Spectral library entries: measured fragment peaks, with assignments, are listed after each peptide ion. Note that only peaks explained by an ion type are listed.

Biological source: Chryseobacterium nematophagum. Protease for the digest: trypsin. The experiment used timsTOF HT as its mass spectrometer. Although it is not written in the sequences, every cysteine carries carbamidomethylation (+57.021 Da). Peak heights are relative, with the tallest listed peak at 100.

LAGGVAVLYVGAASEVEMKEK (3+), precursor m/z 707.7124
BEGIN PEAKS
[285.1566, 17.6%] (int(AGGV))
[387.1879, 18.1%] (int(ASEV))
[398.2418, 29.5%] (b5)
[438.2201, 19.2%] (y7-NH3++)
[447.2626, 18.5%] (int(AVLY))
[535.2980, 17.6%] (y4)
[568.3494, 17.6%] (b7)
[639.3207, 14.4%] (y12++)
[664.3375, 20.1%] (y5)
[826.4802, 16.7%] (b9-H2O)
[826.9324, 19.7%] (y15++)
[827.4343, 29.1%] (y15++ M+1)
[892.4563, 16.7%] (y7)
[979.4628, 24.3%] (y8)
[1050.5015, 16.5%] (y9)
[1178.5634, 64.1%] (y11)
[1277.6278, 25.4%] (y12)
[1440.7164, 45.1%] (y13)
[1553.8000, 58.6%] (y14)
[1723.8820, 100.0%] (y16)
END PEAKS
P(correct): 99%